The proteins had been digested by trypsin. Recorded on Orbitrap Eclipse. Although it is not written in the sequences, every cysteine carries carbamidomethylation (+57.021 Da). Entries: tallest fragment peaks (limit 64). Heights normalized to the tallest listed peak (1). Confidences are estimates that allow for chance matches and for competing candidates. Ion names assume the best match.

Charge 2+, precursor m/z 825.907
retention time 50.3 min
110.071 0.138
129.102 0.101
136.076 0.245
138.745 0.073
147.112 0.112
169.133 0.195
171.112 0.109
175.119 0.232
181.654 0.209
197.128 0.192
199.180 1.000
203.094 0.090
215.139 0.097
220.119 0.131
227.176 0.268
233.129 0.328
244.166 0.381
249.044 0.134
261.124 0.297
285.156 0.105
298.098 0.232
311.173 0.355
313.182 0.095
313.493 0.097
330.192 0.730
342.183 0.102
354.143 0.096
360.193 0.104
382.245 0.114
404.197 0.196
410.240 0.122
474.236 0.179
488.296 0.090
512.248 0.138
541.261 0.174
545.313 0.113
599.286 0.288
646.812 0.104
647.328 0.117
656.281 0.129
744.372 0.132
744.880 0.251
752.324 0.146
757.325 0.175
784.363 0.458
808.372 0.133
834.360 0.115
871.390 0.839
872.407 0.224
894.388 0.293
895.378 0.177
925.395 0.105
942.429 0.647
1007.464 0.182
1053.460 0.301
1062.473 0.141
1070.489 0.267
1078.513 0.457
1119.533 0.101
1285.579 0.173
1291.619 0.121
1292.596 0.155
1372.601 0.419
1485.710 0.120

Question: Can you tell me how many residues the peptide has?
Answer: A total of 14 residues.

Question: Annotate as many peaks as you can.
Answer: 147.112 is y1 +K, 244.166 is y2 +P, 404.197 is y3 +C, 541.261 is y4 +H, 656.281 is y5 +D, 757.325 is y6 +T, 894.388 is y7 +H, 1007.464 is y8 +L, 1078.513 is y9 +A, 1291.619 is y11 +NV, 744.372 is y13^2+ +PV, 261.124 is b2 +YP, 360.193 is b3 +V, 474.236 is b4 +N, 129.102 is y1-H2O, 342.183 is b3-H2O, 233.129 is a2, 285.156 is int(NVA), 311.173 is int(PVN), 354.143 is int(HTD), 410.240 is int(PVNV), 110.071 is imm(H), 136.076 is imm(Y)

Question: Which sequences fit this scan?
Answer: YPVNVALHTDHCPK, 0.99

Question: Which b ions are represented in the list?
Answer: b2, b3 and b4.

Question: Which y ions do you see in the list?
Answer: y1, y2, y3, y4, y5, y6, y7, y8, y9, y11 and y13.

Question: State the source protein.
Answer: Fructose-bisphosphate aldolase (fba, P9WQA3), residues 86 to 99.